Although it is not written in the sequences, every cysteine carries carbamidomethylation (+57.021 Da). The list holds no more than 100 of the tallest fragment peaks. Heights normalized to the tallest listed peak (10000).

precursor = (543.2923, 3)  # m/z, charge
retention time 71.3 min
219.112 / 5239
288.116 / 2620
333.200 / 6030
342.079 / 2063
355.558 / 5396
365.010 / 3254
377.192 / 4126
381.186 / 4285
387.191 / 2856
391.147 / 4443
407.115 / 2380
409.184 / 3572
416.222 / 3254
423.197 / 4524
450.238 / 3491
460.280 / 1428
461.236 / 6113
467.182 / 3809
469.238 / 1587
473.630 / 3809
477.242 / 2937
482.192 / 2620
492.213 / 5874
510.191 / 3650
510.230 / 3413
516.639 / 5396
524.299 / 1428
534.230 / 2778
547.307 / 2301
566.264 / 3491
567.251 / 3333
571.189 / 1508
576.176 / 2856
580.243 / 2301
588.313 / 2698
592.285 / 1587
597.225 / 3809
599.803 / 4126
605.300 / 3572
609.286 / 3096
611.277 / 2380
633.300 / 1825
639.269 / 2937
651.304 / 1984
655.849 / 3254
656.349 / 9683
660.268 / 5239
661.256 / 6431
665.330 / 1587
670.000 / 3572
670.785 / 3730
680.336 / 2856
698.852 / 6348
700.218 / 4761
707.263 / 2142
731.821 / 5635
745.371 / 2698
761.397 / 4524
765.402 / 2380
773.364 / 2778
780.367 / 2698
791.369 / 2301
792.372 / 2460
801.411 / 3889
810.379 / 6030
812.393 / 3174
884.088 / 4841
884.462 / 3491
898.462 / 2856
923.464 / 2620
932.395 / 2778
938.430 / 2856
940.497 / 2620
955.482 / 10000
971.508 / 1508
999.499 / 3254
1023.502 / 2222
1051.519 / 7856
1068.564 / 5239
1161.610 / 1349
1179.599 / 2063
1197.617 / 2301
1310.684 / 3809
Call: VAFLEIGHDVSAELK (0.90)
Modifications: none; Elemental formula: C74H118N18O23; Monoisotopic mass: 1626.8617 Da; Error: -4.1 ppm; Intensity explained: 13%; Precursor neutral mass: 1626.855 Da; Residues whose order the peaks leave open: V1-F3, D9-V10, A12-K15
Fragment assignments: 460.280 y4; 469.238 y9-H2O++; 547.307 y5; 655.849 y12++; 761.397 y7; 898.462 y8; 955.482 y9; 1068.564 y10; 1179.599 y11-H2O; 1197.617 y11; 1310.684 y12

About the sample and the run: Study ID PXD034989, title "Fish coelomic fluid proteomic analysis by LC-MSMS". Proteins were cut into peptides with trypsin. Spectrometer: timsTOF Pro.